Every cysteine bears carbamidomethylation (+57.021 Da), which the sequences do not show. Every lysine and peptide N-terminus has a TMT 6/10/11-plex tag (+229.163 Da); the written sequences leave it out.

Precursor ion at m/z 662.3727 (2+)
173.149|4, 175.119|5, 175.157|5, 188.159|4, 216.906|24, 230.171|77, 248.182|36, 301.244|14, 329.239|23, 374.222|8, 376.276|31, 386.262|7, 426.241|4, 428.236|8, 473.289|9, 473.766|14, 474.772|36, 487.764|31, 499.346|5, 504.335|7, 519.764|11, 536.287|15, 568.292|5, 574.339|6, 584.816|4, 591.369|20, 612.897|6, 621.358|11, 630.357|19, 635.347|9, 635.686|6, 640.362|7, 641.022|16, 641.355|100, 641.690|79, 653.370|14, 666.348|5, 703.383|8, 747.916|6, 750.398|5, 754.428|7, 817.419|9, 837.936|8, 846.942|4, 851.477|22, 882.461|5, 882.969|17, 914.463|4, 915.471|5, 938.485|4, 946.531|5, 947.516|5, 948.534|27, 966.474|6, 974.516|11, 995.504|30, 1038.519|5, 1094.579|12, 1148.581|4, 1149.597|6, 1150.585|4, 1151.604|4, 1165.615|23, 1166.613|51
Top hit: VGSTENMK
Match probability: 99%
Mods: only the fixed ones | Elemental formula: C50[13C]8H100N12[15N]2O18S | Calculated mass: 1322.7270 Da | Matched intensity: 25% | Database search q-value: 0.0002 | From protein: Microtubule-associated protein 4 (Map4, Q5M7W5) | Protein positions: 913-920 | Organism: Rattus norvegicus | Neutral mass: 1322.731 Da | Order taken from the database: none
Annotation: whole tag at 230.171 | y1 at 376.276 | y7 at 995.504 | b1 at 329.239 | parent-H2O²⁺ at 653.370 | a1 at 301.244 | y3 at 621.358 | b6 at 817.419 | b3 at 473.289 | b5 at 703.383 | b2 at 386.262 | b4 at 574.339 | y4 at 750.398 | y6 at 938.485

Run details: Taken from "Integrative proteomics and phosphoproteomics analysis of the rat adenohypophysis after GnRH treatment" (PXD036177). Sample species: Rattus norvegicus. Sample details: material: adenohypophysis; multiplexed conditions: negative control and GnRH (gonadorelin) treated. Enzymatic digestion was performed using trypsin. Spectra were acquired by HCD fragmentation; the instrument was Q Exactive HF.